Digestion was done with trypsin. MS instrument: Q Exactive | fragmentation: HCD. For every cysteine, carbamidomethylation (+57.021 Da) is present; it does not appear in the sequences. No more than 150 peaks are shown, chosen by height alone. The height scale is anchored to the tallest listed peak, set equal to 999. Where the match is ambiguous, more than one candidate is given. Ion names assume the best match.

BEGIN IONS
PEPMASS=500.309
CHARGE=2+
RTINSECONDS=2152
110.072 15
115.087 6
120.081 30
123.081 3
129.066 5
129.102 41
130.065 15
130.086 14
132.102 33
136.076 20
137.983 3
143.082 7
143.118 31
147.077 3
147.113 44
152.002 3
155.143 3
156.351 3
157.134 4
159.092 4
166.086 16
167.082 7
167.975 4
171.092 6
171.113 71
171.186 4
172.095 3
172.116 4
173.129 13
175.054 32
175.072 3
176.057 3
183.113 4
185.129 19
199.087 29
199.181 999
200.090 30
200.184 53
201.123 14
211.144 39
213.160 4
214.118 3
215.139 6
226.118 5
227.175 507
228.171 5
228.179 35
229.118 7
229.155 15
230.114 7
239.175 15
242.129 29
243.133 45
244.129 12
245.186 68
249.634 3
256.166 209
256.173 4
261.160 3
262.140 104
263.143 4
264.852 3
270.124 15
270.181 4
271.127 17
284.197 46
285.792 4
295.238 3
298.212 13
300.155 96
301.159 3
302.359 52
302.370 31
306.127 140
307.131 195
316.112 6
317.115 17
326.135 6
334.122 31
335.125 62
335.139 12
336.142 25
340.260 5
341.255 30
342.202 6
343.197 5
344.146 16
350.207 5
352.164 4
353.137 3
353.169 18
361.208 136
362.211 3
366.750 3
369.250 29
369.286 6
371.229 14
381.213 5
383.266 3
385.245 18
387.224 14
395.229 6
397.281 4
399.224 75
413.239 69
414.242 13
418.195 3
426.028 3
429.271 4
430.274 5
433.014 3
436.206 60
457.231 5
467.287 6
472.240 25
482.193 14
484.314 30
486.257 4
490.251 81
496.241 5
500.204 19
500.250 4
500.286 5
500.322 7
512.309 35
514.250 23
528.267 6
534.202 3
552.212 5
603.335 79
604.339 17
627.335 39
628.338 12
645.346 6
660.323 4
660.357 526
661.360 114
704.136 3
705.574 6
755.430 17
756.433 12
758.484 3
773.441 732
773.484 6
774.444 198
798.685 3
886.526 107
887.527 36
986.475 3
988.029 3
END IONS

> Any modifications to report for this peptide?
No modifications to list.

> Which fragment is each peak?
y1-H2O: 129.10
y1-NH3: 130.09
internal-IG-CO: 143.12
y1: 147.11
internal-IG: 171.11
internal-IG M+1: 172.12
a2: 199.18
a2 M+1: 200.18
internal-EV-CO: 201.12
internal-LE-CO: 215.14
b2: 227.18
b2 M+1: 228.18
internal-EV: 229.12
internal-LE: 243.13
y2-H2O: 244.13
y2: 262.14
y2 M+1: 263.14
internal-LIG: 284.20
internal-GLE: 300.16
internal-GLE M+1: 301.16
internal-EVD-H2O: 326.14
b3: 340.26
internal-LEV: 342.20
y3-H2O: 343.20
internal-EVD: 344.15
y3: 361.21
y3 M+1: 362.21
a4: 369.29
y7(2+): 387.22
b4: 397.28
internal-GLEV: 399.22
internal-IGLE: 413.24
internal-IGLE M+1: 414.24
internal-LEVD: 457.23
y4-H2O: 472.24
y4: 490.25
y5: 603.34
y5 M+1: 604.34
y6: 660.36
y6 M+1: 661.36
y7-H2O: 755.43
y7-H2O M+1: 756.43
y7: 773.44
y7 M+1: 774.44
y8: 886.53
y8 M+1: 887.53

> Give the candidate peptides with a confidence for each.
- LLIGLEVDK | 0.99

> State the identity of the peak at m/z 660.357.
m/z 660.357 corresponds to y6, i.e. the last 6 residues (GLEVDK), charge 1+.

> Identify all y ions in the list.
y1, y2, y3, y4, y5, y6, y7 and y8.

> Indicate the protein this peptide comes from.
NADH-quinone oxidoreductase (JBJ86_04390, A0AAN5PEI8), residues 452 to 460; number of other genes with the same peptide: 5.